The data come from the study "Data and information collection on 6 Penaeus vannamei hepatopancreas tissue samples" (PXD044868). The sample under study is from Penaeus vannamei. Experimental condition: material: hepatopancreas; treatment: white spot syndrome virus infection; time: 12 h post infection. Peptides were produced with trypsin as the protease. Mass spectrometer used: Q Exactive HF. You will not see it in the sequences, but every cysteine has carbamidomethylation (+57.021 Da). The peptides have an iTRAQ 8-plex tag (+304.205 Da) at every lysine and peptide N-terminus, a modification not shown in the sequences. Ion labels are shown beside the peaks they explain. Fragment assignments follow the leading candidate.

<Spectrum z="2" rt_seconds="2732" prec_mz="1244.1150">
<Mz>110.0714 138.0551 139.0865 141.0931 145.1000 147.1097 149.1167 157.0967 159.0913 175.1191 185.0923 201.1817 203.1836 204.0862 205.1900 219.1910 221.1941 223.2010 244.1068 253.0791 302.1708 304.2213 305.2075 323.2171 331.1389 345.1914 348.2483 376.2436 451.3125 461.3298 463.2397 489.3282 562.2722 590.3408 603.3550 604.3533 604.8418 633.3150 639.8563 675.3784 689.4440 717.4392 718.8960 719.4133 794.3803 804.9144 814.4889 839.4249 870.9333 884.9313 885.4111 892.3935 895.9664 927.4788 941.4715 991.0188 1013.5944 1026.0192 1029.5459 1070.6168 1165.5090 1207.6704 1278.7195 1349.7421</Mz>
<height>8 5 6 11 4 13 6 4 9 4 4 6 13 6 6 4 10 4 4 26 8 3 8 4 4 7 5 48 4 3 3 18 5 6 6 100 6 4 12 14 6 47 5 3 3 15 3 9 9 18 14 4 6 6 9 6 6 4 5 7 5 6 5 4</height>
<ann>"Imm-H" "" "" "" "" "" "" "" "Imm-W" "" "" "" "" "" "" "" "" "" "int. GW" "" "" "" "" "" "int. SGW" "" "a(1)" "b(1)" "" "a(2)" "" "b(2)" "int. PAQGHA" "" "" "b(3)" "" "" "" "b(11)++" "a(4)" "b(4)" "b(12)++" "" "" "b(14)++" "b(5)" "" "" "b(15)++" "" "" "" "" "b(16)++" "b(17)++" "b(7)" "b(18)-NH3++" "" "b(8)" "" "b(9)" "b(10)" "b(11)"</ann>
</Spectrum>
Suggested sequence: AIDIPAQGHAASGDCIVSGWGT - very strong, 99%
Formula: C100[13C]7H167N30[15N]O35S
Calculated monoisotopic mass: 2486.2167 Da
Share of listed intensity explained: 57%
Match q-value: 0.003
Peptide ends: one end was not made by the enzyme
Order taken from the database: A6-Q7, G13-D14, S18-T22